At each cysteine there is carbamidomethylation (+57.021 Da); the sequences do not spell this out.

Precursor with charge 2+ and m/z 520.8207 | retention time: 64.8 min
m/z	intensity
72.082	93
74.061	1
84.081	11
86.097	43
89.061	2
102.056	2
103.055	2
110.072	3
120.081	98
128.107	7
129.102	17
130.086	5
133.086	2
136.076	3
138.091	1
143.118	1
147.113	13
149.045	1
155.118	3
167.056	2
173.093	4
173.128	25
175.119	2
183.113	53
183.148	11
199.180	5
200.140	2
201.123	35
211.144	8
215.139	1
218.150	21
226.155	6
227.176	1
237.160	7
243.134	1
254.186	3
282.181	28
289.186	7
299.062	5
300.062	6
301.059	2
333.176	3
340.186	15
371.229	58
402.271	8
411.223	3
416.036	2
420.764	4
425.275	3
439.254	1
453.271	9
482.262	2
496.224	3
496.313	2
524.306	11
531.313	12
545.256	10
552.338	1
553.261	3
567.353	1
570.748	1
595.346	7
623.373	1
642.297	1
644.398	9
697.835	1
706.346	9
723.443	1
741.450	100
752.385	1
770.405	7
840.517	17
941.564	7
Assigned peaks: imm(V) (72.082), imm(T) (74.061), imm(K-NH3) (84.081), imm(L/I) (86.097), imm(E) (102.056), y1-H2O (129.102), y1-NH3 (130.086), y1 (147.113), a2 (173.128), b2-H2O (183.113), PI-CO internal (183.148), y2-H2O (200.140), b2 (201.123), PI internal (211.144), IE-CO internal (215.139), y2 (218.150), IE internal (243.134), b3-H2O (282.181), y3 (289.186), PIE internal (340.186), y7^2 (371.229), y4 (402.271), y8^2 (420.764), VPIE internal (439.254), PIEL internal (453.271), PIELA internal (524.306), y5 (531.313), PIELAA internal (595.346), y6 (644.398), y7-H2O (723.443), y7 (741.450), y8 (840.517), y9 (941.564)
Best candidate: VTVPIELAAK, 99%
Modified residues: none; Monoisotopic mass: 1039.6277 Da; Precursor error: -0.9 ppm; Explained intensity: 74%; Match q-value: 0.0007

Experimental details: The sample was prepared from Methylocystis hydrogenophila. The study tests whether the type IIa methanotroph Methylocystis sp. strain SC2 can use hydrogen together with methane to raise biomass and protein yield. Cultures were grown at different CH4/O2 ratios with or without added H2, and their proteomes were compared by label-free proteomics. Experimental condition: strain: SC2; material: cells. The peptides come from proteins digested with trypsin. Instrument for these spectra: Q Exactive.